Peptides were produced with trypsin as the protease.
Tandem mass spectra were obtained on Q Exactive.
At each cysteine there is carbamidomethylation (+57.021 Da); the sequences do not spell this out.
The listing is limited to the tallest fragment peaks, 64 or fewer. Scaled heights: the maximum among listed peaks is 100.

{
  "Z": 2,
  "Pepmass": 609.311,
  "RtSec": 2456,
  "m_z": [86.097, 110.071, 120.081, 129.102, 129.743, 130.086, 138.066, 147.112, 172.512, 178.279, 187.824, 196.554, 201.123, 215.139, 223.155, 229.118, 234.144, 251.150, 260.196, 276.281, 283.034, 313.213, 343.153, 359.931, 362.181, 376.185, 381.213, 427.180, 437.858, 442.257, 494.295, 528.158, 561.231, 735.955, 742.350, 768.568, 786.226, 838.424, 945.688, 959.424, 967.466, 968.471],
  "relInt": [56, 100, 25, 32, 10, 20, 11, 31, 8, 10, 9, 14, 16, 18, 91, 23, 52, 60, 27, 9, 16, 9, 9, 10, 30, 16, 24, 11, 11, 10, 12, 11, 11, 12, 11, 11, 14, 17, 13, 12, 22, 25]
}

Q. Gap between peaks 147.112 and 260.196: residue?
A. The step is 113.084; leucine or isoleucine (L/I) has residue mass 113.084 and matches it.

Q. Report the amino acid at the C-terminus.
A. Lysine, written K.

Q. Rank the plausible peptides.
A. {"HLESAGFSELK": "99%"}

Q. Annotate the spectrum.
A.
86.10	Imm-L/I
110.07	Imm-H
120.08	Imm-F
129.10	y1-H2O
130.09	y1-NH3
147.11	y1
223.16	a2
251.15	b2
260.20	y2
362.18	b3-H2O
742.35	b7
838.42	y8
967.47	y9
968.47	y9 isotope

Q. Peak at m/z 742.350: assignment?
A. At m/z 742.350 the ion is b7, which denotes the first 7 residues (HLESAGF), charge 1+.

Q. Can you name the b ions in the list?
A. b2 and b7.